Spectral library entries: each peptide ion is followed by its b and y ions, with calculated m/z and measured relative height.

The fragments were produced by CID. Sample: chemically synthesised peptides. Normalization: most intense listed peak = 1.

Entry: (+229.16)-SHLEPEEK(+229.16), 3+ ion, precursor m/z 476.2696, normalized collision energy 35
227.63:0.05 (b2++)
284.18:0.04 (b3++)
348.70:0.28 (b4++)
366.21:1.00 (y4++)
376.28:0.06 (y1)
397.22:0.02 (b5++)
430.73:0.02 (y5++)
454.26:0.11 (b2)
461.75:0.07 (b6++)
505.32:0.10 (y2)
526.27:0.04 (b7++)
567.35:0.04 (b3)
634.36:0.03 (y3)
696.39:0.51 (b4)
731.41:0.17 (y4)

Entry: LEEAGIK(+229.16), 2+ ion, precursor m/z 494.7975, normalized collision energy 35
243.13:0.19 (b2)
372.18:0.15 (b3)
373.73:0.12 (y5++)
376.28:1.00 (y1)
438.26:0.02 (y6++)
443.21:0.23 (b4)
489.36:0.18 (y2)
500.24:0.01 (b5)
546.38:0.37 (y3)
613.32:0.56 (b6)
617.42:0.19 (y4)
746.46:0.24 (y5)

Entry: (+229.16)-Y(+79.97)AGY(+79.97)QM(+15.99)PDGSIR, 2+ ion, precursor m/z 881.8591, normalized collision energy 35
288.20:0.04 (y2)
322.67:0.01 (y6++)
375.24:0.04 (y3)
432.26:1.00 (y4)
473.20:0.28 (b1)
544.24:0.13 (b2)
547.28:0.04 (y5)
581.73:0.01 (y9++)
601.26:0.06 (b3)
610.24:0.01 (y10++)
644.34:0.56 (y6)
645.76:0.15 (y11++)
791.37:0.29 (y7)
844.29:0.17 (b4)
919.43:0.06 (y8)
972.35:0.29 (b5)
1119.38:0.38 (b6)
1162.46:0.05 (y9)
1216.43:0.03 (b7)
1219.48:0.09 (y10)
1290.52:0.15 (y11)
1331.46:0.68 (b8)
1388.48:0.05 (b9)
1475.52:0.02 (b10)
1588.60:0.05 (b11)

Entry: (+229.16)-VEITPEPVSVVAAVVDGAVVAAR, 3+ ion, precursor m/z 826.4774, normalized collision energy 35
246.16:0.16 (y2)
317.19:0.34 (y3)
416.26:0.68 (y4)
514.30:0.02 (y11++)
515.33:0.43 (y5)
571.37:0.11 (b3)
586.37:0.39 (y6)
599.35:0.02 (y13++)
643.39:1.00 (y7)
672.41:0.09 (b4)
692.40:0.05 (y15++)
758.42:0.77 (y8)
790.46:0.05 (y17++)
857.48:0.89 (y9)
898.51:0.11 (b6)
903.51:0.02 (y19++)
954.03:0.02 (y20++)
956.55:0.27 (y10)
995.56:0.05 (b7)
1027.59:0.30 (y11)
1094.63:0.11 (b8)
1098.63:0.16 (y12)
1197.69:0.07 (y13)
1280.73:0.05 (b10)
1379.80:0.05 (b11)
1620.94:0.05 (b14)

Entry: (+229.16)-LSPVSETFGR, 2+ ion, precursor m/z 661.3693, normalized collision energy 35
343.25:0.53 (b1)
379.21:0.05 (y3)
430.29:0.58 (b2)
480.26:0.71 (y4)
527.34:0.04 (b3)
609.30:0.05 (y5)
626.41:0.41 (b4)
696.33:0.14 (y6)
713.44:0.16 (b5)
795.40:0.06 (y7)
842.48:0.59 (b6)
892.45:0.97 (y8)
943.53:0.27 (b7)
979.48:1.00 (y9)
1090.60:0.10 (b8)
1147.62:0.15 (b9)

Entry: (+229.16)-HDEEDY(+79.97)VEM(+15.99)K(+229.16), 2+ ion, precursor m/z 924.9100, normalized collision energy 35
367.23:0.11 (b1)
376.28:0.18 (y1)
482.26:0.60 (b2)
497.73:0.01 (y5++)
523.31:0.09 (y2)
549.70:0.03 (b6++)
555.24:0.02 (y6++)
611.30:0.24 (b3)
619.76:0.04 (y7++)
652.35:0.08 (y3)
663.76:0.05 (b8++)
684.29:0.02 (y8++)
737.28:0.03 (b9++)
740.34:0.14 (b4)
741.80:0.06 (y9++)
751.42:0.11 (y4)
855.37:1.00 (b5)
994.45:0.31 (y5)
1098.40:0.03 (b6)
1109.48:0.07 (y6)
1197.47:0.09 (b7)
1238.52:0.01 (y7)
1326.51:0.21 (b8)
1367.56:0.08 (y8)
1473.54:0.06 (b9)
1482.59:0.11 (y9)